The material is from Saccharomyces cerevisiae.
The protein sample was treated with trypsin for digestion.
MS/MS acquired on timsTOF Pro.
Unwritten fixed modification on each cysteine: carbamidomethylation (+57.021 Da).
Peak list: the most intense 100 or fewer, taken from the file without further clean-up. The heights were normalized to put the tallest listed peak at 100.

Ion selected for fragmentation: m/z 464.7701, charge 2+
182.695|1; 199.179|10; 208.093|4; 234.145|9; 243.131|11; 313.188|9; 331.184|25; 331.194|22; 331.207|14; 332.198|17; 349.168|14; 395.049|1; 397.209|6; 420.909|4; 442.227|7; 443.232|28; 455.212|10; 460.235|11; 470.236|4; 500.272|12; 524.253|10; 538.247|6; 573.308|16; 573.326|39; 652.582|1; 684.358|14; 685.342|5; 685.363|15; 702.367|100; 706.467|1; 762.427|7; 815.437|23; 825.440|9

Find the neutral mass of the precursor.
The m/z less the proton mass (1.00728), all multiplied by 2, is 927.526 Da.

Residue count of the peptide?
8 residues long.

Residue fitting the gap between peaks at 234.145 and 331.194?
A residue mass of 97.053, that of proline (P), matches the observed gap of 97.049.

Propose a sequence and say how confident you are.
LLELEPSK
Confidence: 0.99

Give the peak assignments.
234.145	y2 +SK
331.194	y3 +P
460.235	y4 +E
573.326	y5 +L
702.367	y6 +E
815.437	y7 +L
313.188	y3-H2O
442.227	y4-H2O
684.358	y6-H2O
685.342	y6-NH3
199.179	a2
243.131	int LE

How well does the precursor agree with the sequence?
theoretical_mz=464.7711; error=-2.2 ppm.

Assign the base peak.
m/z 702.367: y6, the last 6 residues (ELEPSK), charge 1+.

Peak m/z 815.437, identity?
The identity of the m/z 815.437 peak is y7: the last 7 residues (LELEPSK), charge 1+.

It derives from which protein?
Serine/threonine-protein kinase RCK2 (RCK2, P38623), residues 458 to 465.